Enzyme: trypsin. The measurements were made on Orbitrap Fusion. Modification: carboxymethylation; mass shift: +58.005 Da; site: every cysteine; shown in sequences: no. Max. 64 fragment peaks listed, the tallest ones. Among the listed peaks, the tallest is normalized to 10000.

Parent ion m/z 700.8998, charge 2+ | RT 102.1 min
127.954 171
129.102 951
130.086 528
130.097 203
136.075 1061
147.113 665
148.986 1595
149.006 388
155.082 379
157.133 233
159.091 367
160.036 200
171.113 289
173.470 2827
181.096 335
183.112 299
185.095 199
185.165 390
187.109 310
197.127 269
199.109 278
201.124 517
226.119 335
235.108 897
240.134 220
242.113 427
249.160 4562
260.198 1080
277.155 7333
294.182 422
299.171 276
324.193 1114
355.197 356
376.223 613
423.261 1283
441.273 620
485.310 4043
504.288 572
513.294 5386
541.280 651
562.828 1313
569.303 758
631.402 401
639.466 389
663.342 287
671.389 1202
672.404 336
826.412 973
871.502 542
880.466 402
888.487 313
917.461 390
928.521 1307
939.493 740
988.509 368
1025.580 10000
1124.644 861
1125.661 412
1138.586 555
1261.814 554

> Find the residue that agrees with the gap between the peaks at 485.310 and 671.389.
gap=186.079; residue=tryptophan (W); residue mass=186.079

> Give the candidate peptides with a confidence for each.
LYVPGSLWPQIK
Confidence: high, 99%
Not ruled out: none in contention

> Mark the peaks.
y1: 147.113
y2: 260.198
y4: 485.310
y5: 671.389
y7: 871.502
y8: 928.521
y9: 1025.580
y9^2+: 513.294
y10: 1124.644
y10^2+: 562.828
b2: 277.155
b3: 376.223
y1-H2O: 129.102
y1-NH3: 130.086
y9-H2O^2+: 504.288
a2: 249.160
int. PG: 155.082
int. SL-H2O: 183.112
int. VP: 197.127
int. SL: 201.124
int. PQ: 226.119
int. PGS: 242.113
int. PGSL: 355.197
int. PGSLW: 541.280
imm Y: 136.075
imm W: 159.091

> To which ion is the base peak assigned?
m/z 1025.580 represents y9, namely the last 9 residues (PGSLWPQIK), charge 1+.

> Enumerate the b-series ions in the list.
b2 and b3.